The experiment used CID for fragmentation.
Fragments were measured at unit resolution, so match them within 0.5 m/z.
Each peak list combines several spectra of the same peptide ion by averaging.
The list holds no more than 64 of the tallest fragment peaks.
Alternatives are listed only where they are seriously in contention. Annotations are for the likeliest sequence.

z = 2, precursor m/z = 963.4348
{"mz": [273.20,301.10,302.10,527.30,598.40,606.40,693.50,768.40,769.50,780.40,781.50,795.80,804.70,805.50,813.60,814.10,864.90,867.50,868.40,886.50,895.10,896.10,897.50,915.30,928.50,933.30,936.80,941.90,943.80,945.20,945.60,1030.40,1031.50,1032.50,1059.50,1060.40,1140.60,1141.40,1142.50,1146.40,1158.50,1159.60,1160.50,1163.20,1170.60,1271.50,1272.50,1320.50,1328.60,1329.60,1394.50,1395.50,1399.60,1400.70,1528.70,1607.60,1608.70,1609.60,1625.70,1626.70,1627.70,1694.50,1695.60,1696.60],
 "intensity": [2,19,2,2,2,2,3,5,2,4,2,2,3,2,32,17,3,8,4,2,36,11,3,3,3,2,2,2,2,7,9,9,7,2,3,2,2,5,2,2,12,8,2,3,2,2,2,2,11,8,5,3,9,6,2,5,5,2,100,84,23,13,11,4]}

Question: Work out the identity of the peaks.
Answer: 1625.70 = y16 | 1626.70 = y16 iso1 | 895.10 = y17 2+ | 813.60 = y16 2+ | 301.10 = b2 | 1694.50 = b16 | 1158.50 = y11 | 1695.60 = b16 iso1 | 1328.60 = y13 | 1399.60 = y14 | 1030.40 = y10 | 867.50 = y9 or b17-H2O 2+ | 1329.60 = y13 iso1 | 1159.60 = y11 iso1 | 1400.70 = y14 iso1 | 768.40 = b7 | 1607.60 = y16-H2O | 1141.40 = y11-NH3 | 780.40 = y8 | 1059.50 = b9 | 1271.50 = y12 | 1060.40 = b9 iso1 | 769.50 = b7 iso1 | 1142.50 = y11-NH3 iso1 | 598.40 = b5 | 273.20 = a2 | 1146.40 = b10 | 781.50 = y8 iso1 | 1272.50 = y12 iso1 | 1528.70 = y15 | 1320.50 = b12

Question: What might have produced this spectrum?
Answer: HYPEAGIQYSSSTTGDGR
P(correct): 0.99
Alternative assignments: none